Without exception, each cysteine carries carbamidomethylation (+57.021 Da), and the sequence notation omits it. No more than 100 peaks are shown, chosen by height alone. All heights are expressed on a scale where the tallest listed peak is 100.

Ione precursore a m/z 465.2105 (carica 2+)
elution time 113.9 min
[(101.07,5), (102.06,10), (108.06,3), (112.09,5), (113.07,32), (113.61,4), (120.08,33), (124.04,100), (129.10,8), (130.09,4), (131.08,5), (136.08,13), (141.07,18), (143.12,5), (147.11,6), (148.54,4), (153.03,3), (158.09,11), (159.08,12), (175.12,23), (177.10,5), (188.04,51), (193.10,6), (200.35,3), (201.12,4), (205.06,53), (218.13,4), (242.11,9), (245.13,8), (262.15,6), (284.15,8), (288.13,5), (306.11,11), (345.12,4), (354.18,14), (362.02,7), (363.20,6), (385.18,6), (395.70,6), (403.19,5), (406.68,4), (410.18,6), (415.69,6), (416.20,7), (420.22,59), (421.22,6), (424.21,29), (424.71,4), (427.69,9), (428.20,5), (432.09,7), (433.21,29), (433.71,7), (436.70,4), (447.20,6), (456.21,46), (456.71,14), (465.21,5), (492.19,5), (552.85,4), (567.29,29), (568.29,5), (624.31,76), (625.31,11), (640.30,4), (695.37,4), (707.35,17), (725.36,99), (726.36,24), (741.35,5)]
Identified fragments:
175.12 y1 +R
262.15 y2 +S
363.20 y3 +T
420.22 y4 +G
567.29 y5 +F
284.15 y5^2+
624.31 y6 +G
725.36 y7 +T
436.70 y8^2+ +M(ox)
205.06 b2 +GM(ox)
306.11 b3 +T
158.09 y1-17
245.13 y2-17
403.19 y4-17
707.35 y7-18
354.18 y7-18^2+
427.69 y8-18^2+
141.07 b2-64
242.11 b3-64
345.12 b4-18
492.19 b5-18
433.21 precursor-64^2+
456.21 precursor-18^2+
465.21 precursor^2+
131.08 int(TG-28)
159.08 int(TG)
112.09 Imm-R-17
120.08 Imm-F
421.22 y4 iso1
428.20 y8-18^2+ iso1
433.71 precursor-64^2+ iso1
456.71 precursor-18^2+ iso1
568.29 y5 iso1
625.31 y6 iso1
726.36 y7 iso1
Best candidate: GM(ox)TGFGTSR
Confidence: almost certain, 99%
Modifications: oxidation on M2 | Mass error: -0.9 ppm | Cleavages seen: 8 of 8 | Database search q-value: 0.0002 | Source protein: BMA-UNC-87, isoform b (Bma-unc-87, A0A5S6PJF5) | Measured neutral mass: 928.406 Da | Residues the ladder does not order: none

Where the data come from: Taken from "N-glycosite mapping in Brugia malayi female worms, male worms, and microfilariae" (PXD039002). Taxonomy: Brugia malayi. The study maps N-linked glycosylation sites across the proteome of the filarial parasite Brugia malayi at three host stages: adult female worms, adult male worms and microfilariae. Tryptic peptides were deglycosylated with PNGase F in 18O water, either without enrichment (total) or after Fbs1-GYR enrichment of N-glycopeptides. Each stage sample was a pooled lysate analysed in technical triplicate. Conditions of this sample: material: whole worms; time: adult male; treatment: PNGase F deglycosylation in 18O water; extract: total tryptic peptides (no enrichment). Proteins were cut into peptides with trypsin. Mass spectrometer: Q Exactive.